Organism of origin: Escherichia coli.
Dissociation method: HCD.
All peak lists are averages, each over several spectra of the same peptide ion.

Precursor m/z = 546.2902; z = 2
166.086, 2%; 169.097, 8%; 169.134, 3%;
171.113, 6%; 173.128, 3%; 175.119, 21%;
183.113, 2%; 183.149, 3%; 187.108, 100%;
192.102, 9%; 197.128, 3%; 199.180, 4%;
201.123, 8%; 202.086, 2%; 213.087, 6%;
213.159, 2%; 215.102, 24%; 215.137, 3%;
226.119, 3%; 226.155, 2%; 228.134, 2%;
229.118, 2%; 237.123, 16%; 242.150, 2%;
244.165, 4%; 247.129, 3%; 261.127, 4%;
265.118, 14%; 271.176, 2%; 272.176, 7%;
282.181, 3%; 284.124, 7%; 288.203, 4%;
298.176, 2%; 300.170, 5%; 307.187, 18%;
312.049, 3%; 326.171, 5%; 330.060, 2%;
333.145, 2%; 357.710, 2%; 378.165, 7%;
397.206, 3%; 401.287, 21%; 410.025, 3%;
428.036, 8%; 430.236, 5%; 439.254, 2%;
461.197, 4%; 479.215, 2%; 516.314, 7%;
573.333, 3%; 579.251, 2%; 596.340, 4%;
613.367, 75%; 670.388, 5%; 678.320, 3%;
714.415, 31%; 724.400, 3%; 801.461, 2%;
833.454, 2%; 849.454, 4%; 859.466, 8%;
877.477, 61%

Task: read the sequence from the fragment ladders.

Neutral mass 1090.566 Da (precursor m/z 546.2902, 2+).

The y series is read from the C-terminus and starts from water plus a proton (19.018):
y1 175.119: +156.101 = R
y2 288.203: +113.084 = L/I
y3 401.287: +113.084 = L/I
y4 516.314: +115.027 = D
y5 613.367: +97.053 = P
y6 714.415: +101.048 = T
y7 877.477: +163.062 = Y
Last y ion to whole peptide (MH+): 214.10 = a gap that fits D + V (order open)

b ions read from the N-terminal end; the starting point is a proton (1.007):
b2 215.102: +214.095 = a gap that fits D + V (order open)
b3 378.165: +163.063 = Y
b4 479.215: +101.050 = T

The steps fix {214.095}YTPDLLR, where a mass stands for residues that they leave open. I and L are not distinguished.

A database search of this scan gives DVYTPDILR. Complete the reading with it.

214.095 = DV (calculated 214.095)
Total: 1090.566 Da calculated, 1090.566 Da from the precursor.

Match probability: 0.99
Peak labels: 175.119 is y1 +R | 288.203 is y2 +L | 401.287 is y3 +I | 516.314 is y4 +D | 613.367 is y5 +P | 307.187 is y5++ | 714.415 is y6 +T | 357.710 is y6++ | 877.477 is y7 +Y | 215.102 is b2 +DV | 378.165 is b3 +Y | 479.215 is b4 +T | 271.176 is y2-NH3 | 596.340 is y5-NH3 | 859.466 is y7-H2O | 430.236 is y7-H2O++ | 187.108 is a2 | 201.123 is internal DI-CO | 213.087 is internal PD | 229.118 is internal DI | 237.123 is internal YT-CO | 265.118 is internal YT | 326.171 is internal PDI | 439.254 is internal PDIL